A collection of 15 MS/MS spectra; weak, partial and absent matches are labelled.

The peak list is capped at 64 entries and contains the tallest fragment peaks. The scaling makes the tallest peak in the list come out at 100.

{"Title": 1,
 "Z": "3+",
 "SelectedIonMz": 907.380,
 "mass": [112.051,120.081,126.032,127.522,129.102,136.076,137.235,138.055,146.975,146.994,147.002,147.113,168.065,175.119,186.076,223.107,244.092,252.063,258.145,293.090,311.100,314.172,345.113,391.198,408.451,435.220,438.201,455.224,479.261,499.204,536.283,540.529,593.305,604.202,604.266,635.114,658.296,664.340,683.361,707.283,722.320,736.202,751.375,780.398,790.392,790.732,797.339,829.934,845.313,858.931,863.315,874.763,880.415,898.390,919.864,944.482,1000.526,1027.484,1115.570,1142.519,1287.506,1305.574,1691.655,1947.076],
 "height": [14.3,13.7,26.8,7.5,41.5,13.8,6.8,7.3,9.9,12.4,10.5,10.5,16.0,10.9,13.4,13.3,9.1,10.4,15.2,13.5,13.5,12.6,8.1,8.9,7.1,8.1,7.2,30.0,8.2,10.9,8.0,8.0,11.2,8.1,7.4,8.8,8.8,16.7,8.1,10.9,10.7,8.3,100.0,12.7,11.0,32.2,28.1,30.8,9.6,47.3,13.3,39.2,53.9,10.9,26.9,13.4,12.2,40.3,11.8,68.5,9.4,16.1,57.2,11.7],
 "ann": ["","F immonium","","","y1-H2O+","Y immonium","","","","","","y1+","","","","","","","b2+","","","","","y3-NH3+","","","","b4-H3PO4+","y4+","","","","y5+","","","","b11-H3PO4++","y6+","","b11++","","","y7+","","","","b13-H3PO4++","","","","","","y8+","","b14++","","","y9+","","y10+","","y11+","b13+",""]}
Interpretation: KES[Phospho]QPKEFEDDYDFESANANFK as its M+2 isotope
ID confidence: 0.99

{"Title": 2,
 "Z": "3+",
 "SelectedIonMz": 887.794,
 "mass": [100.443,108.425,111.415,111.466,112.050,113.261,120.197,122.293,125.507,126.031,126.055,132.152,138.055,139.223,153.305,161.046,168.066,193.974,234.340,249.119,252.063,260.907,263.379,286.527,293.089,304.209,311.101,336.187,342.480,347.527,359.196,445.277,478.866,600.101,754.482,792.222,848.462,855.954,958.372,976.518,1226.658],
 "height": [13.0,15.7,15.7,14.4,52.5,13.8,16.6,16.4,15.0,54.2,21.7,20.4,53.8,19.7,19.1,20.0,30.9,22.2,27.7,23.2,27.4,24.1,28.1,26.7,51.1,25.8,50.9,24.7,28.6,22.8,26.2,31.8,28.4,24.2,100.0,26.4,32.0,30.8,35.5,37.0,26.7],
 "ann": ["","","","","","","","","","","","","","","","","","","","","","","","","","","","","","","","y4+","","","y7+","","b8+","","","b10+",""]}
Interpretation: AIIDHLNAAGTTQQENNDPIVQVAK as its M+1 isotope
ID confidence: 0.60

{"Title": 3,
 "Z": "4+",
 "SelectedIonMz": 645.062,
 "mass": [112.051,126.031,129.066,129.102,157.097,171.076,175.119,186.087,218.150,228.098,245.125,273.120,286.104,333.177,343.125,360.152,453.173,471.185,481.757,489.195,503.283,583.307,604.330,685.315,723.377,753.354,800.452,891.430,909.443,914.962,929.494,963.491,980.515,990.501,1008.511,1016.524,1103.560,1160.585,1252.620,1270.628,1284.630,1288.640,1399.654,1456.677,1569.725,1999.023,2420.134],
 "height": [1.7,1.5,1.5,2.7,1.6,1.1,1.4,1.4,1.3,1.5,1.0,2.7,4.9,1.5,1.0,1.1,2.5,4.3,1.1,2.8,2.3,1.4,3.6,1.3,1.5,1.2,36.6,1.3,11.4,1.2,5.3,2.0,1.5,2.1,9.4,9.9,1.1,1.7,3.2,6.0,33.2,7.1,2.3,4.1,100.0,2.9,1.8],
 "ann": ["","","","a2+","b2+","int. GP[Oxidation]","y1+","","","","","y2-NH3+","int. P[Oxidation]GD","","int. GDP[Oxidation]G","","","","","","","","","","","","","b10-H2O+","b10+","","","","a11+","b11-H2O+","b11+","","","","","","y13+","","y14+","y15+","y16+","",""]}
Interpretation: GVEGP[Oxidation]KGPNGVP[Oxidation]GDP[Oxidation]GSVGPVGDRGDR
ID confidence: 0.15
Alternatives: GVEGPKGP[Oxidation]NGVP[Oxidation]GDP[Oxidation]GSVGPVGDRGDR (prob. 0.15)
Too few site-determining ions to place the modification firmly.

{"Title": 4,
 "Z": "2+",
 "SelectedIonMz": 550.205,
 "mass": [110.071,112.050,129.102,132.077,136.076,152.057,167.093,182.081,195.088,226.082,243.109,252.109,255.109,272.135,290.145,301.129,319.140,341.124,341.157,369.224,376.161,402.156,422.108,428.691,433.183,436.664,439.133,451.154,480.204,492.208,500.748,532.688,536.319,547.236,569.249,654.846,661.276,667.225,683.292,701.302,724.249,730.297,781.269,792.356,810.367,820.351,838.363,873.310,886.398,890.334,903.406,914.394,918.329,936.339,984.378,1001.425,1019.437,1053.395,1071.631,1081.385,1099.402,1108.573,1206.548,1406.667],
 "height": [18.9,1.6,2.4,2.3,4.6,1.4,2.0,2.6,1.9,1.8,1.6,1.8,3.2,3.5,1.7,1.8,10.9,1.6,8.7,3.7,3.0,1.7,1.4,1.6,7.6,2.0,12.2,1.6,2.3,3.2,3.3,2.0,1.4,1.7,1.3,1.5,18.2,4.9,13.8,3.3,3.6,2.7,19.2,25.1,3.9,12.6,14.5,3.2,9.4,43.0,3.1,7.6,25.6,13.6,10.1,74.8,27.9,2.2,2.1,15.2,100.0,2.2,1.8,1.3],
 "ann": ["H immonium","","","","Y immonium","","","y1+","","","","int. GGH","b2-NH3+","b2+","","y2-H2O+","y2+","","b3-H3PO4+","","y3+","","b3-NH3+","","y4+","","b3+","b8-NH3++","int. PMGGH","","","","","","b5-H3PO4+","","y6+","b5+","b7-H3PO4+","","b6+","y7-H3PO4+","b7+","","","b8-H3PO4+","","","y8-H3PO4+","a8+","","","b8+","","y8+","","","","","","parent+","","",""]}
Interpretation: DRS[Phospho]PMGGHY
ID confidence: 0.99

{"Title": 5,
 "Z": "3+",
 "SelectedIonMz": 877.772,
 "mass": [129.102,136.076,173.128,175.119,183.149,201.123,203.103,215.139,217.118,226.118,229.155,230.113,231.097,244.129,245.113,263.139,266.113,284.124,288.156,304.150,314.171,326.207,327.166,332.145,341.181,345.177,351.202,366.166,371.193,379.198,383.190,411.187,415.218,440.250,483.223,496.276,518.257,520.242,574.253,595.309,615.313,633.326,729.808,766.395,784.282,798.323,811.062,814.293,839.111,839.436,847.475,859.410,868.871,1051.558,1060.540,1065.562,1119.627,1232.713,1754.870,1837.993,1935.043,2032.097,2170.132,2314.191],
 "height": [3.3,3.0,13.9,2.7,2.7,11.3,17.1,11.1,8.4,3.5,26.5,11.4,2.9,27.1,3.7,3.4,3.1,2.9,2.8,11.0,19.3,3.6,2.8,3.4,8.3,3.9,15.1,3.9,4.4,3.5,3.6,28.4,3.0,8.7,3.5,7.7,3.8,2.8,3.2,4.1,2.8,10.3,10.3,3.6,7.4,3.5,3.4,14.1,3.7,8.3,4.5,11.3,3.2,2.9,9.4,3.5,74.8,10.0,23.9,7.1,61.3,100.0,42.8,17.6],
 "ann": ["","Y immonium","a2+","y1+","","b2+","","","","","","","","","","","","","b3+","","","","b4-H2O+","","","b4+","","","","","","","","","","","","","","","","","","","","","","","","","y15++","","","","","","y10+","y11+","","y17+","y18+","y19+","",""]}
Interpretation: SLSGSS[Phospho]PPGSYGQIIPSHNTPVIVR as its M+1 isotope
ID confidence: 0.60
Alternatives: SLSGS[Phospho]SPPGSYGQIIPSHNTPVIVR as its M+1 isotope (prob. 0.25)
Too few site-determining ions to place the modification firmly.

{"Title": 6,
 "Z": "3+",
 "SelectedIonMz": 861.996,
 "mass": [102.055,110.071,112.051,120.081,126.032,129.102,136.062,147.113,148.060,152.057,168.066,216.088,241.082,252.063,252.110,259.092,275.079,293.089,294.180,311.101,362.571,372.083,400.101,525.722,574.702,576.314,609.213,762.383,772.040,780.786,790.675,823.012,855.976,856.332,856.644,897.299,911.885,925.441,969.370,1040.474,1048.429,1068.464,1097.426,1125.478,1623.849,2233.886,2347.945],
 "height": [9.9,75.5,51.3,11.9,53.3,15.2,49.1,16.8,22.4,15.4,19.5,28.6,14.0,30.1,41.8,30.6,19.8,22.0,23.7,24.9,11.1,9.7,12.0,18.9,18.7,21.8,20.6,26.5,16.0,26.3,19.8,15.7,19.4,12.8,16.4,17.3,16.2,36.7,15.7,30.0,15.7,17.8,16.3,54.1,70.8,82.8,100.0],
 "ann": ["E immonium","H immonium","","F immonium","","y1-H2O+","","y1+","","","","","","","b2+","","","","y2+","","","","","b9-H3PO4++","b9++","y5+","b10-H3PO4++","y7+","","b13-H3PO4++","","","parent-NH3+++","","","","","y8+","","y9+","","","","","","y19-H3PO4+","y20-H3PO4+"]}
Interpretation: HNLS[Phospho]DDDRDS[Phospho]LDDYGEGPQFK as its M+1 isotope
ID confidence: 0.99

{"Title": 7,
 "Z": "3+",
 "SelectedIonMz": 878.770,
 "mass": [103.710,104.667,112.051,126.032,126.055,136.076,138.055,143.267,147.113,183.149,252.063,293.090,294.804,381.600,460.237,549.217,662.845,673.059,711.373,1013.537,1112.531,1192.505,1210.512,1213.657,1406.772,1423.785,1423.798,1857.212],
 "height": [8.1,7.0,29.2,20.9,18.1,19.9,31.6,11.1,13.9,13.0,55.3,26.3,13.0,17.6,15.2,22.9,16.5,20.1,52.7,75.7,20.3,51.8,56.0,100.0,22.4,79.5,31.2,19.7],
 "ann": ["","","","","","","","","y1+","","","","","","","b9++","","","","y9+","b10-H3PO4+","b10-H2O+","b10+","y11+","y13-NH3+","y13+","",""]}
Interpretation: NSS[Phospho]REQLDSLPISLSNSNLTHIK as its M+1 isotope
ID confidence: 0.30
Alternatives: NS[Phospho]SREQLDSLPISLSNSNLTHIK as its M+1 isotope (prob. 0.25)
Too few site-determining ions to place the modification firmly.

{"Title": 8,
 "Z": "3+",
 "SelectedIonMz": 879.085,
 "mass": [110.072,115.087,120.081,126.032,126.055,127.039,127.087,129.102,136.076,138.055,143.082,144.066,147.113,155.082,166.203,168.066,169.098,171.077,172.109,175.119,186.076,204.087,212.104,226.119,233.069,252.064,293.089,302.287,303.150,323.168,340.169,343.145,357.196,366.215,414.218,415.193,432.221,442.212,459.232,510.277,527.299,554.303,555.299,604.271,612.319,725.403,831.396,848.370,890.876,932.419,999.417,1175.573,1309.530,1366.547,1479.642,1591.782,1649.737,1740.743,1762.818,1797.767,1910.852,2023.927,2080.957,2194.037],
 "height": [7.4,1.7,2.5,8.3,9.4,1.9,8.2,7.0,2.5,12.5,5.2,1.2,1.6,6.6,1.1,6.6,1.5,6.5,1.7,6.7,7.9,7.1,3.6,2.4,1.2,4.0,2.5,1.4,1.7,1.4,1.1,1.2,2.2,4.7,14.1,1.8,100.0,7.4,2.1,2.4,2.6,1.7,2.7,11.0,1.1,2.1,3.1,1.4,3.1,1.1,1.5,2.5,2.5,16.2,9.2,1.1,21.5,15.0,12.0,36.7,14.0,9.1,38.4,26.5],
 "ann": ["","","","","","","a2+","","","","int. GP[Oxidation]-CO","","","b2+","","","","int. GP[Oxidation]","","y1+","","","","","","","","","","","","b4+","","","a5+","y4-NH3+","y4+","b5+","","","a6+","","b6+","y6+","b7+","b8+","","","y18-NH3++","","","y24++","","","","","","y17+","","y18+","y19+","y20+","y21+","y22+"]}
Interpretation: GPMGVIGLIGP[Oxidation]P[Oxidation]GP[Oxidation]P[Oxidation]GRP[Oxidation]GEDGDP[Oxidation]GSR
ID confidence: 0.35

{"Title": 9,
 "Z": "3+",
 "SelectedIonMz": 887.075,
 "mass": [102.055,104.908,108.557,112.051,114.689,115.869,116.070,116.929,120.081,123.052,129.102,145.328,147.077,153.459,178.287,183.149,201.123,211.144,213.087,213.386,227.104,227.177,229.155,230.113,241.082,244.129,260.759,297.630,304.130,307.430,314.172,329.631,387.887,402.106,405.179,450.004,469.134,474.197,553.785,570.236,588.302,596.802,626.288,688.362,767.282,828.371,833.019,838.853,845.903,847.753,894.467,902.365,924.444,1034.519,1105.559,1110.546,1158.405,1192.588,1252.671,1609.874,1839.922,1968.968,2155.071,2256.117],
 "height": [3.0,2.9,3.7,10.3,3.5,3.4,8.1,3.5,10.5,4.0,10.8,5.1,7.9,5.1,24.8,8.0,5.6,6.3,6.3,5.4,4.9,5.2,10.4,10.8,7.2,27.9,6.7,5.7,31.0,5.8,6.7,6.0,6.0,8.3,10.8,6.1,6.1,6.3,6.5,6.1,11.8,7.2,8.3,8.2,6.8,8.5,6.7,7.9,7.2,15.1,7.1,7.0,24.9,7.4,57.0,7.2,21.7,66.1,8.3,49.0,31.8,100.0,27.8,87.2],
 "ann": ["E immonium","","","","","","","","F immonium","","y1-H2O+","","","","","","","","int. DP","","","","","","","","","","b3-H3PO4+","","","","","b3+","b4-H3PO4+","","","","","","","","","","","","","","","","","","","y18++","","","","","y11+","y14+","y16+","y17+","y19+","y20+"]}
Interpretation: S[Phospho]YATSVEDDPFIDAHIANELNKK as its M+2 isotope
ID confidence: 0.80

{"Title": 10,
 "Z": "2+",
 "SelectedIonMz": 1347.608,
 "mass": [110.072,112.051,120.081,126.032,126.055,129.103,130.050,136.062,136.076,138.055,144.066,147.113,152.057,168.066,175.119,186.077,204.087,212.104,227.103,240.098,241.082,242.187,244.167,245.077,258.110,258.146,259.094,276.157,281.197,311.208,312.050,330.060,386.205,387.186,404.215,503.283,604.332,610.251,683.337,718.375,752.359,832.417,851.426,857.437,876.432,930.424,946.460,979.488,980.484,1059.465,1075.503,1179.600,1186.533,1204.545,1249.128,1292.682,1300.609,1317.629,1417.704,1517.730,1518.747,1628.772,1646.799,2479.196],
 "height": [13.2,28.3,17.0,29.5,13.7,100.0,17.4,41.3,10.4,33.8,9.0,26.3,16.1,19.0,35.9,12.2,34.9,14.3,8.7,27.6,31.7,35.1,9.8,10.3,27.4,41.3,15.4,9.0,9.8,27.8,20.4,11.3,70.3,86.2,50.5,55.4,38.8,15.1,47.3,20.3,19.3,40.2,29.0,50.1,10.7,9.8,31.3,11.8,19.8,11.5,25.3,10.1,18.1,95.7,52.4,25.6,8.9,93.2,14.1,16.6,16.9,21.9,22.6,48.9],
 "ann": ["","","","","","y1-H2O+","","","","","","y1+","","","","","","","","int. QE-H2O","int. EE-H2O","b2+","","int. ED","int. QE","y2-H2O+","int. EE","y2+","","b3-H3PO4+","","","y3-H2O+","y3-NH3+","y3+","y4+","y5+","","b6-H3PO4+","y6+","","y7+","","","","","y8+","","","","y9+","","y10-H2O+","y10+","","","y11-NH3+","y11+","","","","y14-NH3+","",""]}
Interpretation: KIS[Phospho]QEDS[Phospho]VQTVIEENNNTVQEK as its M+2 isotope
ID confidence: 0.80
Alternatives: KIS[Phospho]QEDS[Phospho]VQ[Deamidated]TVIEENNNTVQEK as its M+1 isotope (prob. 0.10)
The extra dalton could be deamidation or an isotope peak.

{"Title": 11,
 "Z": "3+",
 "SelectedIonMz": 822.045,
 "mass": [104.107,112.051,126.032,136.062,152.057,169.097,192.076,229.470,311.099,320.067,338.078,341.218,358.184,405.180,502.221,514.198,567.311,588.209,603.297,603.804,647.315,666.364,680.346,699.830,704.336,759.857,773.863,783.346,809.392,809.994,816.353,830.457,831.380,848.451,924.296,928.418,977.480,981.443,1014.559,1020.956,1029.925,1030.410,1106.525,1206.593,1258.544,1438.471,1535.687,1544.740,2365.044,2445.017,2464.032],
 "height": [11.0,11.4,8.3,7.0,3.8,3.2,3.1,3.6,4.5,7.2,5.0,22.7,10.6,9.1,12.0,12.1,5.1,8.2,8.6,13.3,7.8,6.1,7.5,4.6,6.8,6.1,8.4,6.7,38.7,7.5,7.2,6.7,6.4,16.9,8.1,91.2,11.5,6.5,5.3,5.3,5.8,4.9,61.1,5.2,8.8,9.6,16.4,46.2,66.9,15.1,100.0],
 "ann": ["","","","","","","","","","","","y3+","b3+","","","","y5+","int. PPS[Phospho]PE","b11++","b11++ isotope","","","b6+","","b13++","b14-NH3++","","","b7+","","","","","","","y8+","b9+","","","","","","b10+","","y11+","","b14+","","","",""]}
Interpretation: SNRPPQEPAEVSDQPPS[Phospho]PEPPK as its M+1 isotope
ID confidence: 0.98

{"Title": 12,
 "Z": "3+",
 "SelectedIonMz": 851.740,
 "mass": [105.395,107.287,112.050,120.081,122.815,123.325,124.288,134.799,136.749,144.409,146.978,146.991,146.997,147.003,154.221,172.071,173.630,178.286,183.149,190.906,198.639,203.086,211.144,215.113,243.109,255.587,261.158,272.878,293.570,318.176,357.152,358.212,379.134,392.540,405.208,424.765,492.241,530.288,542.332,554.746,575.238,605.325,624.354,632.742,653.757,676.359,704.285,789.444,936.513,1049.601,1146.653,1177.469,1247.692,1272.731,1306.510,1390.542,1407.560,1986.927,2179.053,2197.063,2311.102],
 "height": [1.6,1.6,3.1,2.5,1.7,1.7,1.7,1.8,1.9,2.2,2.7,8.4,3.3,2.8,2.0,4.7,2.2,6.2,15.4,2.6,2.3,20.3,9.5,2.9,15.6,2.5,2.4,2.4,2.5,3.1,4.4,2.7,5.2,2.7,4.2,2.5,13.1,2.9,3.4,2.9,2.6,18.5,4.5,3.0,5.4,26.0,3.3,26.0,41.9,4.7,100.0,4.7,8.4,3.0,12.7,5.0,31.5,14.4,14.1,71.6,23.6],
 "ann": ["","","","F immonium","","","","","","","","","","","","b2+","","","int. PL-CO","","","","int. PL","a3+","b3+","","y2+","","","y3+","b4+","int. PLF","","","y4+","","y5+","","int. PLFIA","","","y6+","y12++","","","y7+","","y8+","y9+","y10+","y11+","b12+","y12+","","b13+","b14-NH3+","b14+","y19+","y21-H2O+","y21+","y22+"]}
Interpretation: NGANPLAEDDTGETPLFIAISSGNK and a sodium ion in place of a proton (+21.982 Da), position not fixed by the fragments
ID confidence: 0.90

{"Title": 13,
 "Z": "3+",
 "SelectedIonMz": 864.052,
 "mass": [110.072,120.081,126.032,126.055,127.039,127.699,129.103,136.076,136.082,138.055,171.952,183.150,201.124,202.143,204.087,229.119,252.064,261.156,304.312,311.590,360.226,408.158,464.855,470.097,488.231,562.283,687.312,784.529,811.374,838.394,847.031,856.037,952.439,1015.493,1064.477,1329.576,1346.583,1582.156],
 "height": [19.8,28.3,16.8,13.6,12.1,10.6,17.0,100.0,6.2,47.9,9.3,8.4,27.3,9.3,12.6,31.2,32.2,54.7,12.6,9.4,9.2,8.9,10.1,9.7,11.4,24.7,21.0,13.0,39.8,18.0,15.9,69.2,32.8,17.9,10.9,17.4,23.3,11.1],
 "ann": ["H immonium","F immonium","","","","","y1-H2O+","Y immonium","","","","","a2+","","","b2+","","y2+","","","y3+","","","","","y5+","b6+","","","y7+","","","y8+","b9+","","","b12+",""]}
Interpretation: DLSSFHTNLDTDYQNFESDVNK as its M+1 isotope
ID confidence: 0.90

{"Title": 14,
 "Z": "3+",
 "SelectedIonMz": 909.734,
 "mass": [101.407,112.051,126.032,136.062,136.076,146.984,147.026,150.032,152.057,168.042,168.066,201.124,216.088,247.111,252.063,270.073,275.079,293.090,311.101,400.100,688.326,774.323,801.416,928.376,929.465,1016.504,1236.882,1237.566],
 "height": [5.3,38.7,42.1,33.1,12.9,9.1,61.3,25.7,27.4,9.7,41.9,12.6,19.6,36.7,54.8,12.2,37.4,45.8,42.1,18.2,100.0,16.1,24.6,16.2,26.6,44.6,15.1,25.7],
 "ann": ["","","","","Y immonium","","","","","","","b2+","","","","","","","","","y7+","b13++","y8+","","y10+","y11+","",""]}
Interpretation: VTWNDEKSDNDNEYSGALPDGGQSK as its M+1 isotope
ID confidence: 0.90

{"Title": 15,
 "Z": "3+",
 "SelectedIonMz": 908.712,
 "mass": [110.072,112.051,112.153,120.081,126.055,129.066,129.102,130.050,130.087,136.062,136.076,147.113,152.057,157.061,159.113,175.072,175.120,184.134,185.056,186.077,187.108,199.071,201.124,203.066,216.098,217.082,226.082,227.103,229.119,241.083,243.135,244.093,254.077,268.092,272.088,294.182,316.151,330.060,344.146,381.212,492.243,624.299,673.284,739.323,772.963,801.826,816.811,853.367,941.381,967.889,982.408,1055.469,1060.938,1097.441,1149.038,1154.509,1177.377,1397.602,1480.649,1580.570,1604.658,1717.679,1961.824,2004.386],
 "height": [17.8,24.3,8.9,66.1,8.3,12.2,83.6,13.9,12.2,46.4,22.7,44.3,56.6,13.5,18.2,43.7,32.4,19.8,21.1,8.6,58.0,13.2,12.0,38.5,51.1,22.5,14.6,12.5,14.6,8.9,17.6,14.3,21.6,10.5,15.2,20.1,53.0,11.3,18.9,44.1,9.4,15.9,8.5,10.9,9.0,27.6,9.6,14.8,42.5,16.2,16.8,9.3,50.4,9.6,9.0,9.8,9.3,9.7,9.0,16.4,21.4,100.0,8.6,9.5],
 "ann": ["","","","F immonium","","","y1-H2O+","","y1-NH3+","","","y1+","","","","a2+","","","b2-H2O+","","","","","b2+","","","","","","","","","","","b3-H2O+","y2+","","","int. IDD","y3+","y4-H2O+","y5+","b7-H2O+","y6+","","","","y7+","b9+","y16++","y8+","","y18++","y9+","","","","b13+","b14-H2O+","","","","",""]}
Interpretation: DSSQSVSVEIIDDTEDENDNESFK and a sodium ion in place of a proton (+21.982 Da), position not fixed by the fragments
ID confidence: 0.90

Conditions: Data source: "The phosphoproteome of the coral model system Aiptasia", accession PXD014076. organism=Exaiptasia diaphana. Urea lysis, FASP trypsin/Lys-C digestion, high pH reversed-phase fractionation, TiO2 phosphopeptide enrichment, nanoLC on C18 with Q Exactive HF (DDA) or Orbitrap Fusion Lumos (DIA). Enzymatic digestion was performed using trypsin. Fragment m/z values are singly charged equivalents where a charge could be assigned, and as recorded otherwise.